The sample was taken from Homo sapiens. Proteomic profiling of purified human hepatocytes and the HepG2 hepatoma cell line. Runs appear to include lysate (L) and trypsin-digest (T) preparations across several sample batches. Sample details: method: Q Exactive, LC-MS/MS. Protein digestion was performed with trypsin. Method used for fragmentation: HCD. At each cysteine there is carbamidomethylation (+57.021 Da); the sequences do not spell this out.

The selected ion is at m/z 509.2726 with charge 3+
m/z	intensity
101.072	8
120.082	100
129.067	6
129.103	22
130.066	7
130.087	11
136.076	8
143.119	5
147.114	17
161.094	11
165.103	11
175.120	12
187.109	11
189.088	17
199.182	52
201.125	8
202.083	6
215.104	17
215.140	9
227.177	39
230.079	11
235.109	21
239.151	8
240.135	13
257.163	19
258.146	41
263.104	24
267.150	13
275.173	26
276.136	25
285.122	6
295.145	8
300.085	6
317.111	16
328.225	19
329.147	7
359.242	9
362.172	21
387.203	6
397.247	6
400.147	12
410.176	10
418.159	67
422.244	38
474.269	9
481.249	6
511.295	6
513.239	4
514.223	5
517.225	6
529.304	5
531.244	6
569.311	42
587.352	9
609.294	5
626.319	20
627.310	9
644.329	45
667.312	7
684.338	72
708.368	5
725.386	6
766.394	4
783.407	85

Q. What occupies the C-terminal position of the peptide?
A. Lysine (K).

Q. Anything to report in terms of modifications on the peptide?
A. No modification to report.

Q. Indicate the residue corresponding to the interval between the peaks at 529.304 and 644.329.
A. The residue matching the gap of 115.025 is aspartate (D), residue mass 115.027.

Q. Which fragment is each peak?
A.
120.082,F immonium
783.407,y6
684.338,y5
418.159,int(TSND)
199.182,a2
644.329,b6
569.311,y4
258.146,y2-17
227.177,b2
422.244,y3
275.173,y2
276.136,int(FQ)
263.104,int(DF)
129.103,y1-18
362.172,int(VDF)
235.109,int(DF-28)
626.319,b6-18
257.163,y2-18
328.225,b3
215.104,int(DV)
147.114,y1
189.088,int(TS)
317.111,int(SND)
267.150,int(FF-28)
187.109,int(DV-28)
130.087,y1-17
230.079,int(ND)
161.094,int(TS-28)
410.176,int(DFF)
215.140,int(LT)
295.145,int(FF)
101.072,Q immonium
329.147,int(NDV)
667.312,y5-17
202.083,int(SN)
397.247,b4-18
725.386,b7-18
511.295,b5-18
529.304,b5

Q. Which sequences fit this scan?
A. LLTSNDVVDFFQK - 99%

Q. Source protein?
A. Kynurenine 3-monooxygenase (KMO, O15229), residues 247 to 259.

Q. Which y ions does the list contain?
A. y1, y2, y3, y4, y5 and y6.

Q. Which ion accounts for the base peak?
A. The peak at m/z 120.082 is F immonium: the immonium ion of phenylalanine.